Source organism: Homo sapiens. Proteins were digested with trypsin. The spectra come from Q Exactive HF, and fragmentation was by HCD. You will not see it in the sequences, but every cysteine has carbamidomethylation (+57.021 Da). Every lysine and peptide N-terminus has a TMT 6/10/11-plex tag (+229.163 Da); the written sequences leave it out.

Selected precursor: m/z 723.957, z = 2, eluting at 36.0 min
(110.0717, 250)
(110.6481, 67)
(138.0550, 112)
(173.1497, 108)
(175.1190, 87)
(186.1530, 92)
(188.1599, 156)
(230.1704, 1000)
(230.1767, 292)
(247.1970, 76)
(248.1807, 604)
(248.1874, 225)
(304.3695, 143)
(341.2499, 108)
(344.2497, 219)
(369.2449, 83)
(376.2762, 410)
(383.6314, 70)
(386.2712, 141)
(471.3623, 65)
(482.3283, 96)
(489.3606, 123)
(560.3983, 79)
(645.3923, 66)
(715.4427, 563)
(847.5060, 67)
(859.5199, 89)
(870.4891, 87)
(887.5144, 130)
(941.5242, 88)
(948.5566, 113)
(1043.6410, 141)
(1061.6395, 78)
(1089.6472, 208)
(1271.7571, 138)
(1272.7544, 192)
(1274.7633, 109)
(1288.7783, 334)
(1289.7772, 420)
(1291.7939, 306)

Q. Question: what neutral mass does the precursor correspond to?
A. Using (m/z − 1.00728) × 2, the mass is 1445.899 Da.

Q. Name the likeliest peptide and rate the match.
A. RITASEALK
Est. probability: 99%

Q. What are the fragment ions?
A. tag ion at 230.1704, y1 at 376.2762, b1 at 386.2712, a2 at 471.3623, b2-NH3 at 482.3283, y2 at 489.3606, y3 at 560.3983, parent-NH3++ at 715.4427, y6 at 847.5060, a6 at 859.5199, b6-NH3 at 870.4891, b6 at 887.5144, b7-NH3 at 941.5242, y7 at 948.5566, y8 at 1061.6395

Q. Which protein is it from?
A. Calcium/calmodulin-dependent protein kinase type II subunit delta (CAMK2D, Q13557), residues 260 to 268.

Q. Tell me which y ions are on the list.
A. y1, y2, y3, y6, y7 and y8.